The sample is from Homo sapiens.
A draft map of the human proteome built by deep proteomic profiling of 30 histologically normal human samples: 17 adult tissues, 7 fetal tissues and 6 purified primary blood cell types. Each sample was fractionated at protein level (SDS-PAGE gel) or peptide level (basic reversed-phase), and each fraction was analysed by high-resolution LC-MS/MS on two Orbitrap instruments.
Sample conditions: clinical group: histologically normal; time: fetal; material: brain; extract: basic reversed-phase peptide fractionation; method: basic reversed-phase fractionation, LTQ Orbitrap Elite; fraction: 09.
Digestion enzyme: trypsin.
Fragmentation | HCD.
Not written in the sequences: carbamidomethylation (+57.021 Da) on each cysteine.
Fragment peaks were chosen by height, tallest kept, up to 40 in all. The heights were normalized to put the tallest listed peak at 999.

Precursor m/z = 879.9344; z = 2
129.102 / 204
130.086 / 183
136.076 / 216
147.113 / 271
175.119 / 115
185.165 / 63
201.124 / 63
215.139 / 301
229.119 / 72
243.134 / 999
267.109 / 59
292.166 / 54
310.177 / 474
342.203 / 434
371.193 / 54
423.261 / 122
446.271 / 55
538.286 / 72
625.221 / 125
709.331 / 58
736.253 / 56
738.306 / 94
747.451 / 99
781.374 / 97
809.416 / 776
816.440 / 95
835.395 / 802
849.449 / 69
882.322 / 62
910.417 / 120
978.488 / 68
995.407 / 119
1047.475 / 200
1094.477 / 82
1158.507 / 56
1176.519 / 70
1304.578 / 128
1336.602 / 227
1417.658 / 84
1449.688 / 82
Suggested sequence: IEVLQQ[Deamidated]HENEDIYK
Est. probability: 90%
Next best: IEVLQ[Deamidated]QHENEDIYK, 5%
PTMs: deamidation on Q6; Elemental formula: C77H119N19O28; Theoretical neutral mass: 1757.8472 Da; Matched intensity: 66%; Observed mass: 1757.854 Da; Stretches of unproven order: I1-E2, N9-E10
Marked peaks, assuming the first:
| m/z | ion |
|---|---|
| 243.134 | b2 |
| 310.177 | y2 |
| 342.203 | b3 |
| 215.139 | a2 |
| 147.113 | y1 |
| 1336.602 | b11 |
| 136.076 | immonium Y |
| 129.102 | y1-H2O |
| 1047.475 | y8 |
| 130.086 | y1-NH3 |
| 1304.578 | y10 |
| 423.261 | y3 |
| 910.417 | y7 |
| 781.374 | y6 |
| 1417.658 | y11 |
| 1449.688 | b12 |
| 229.119 | EV internal |
| 538.286 | y4 |
| 1176.519 | y9 |
| 849.449 | b7 |
| 978.488 | b8 |
| 201.124 | EV-CO internal |
| 267.109 | Q[Deamidated]H internal |
| 709.331 | y11 2+ |
| 1158.507 | y9-H2O |
| 292.166 | y2-H2O |
| 371.193 | LQQ[Deamidated] internal |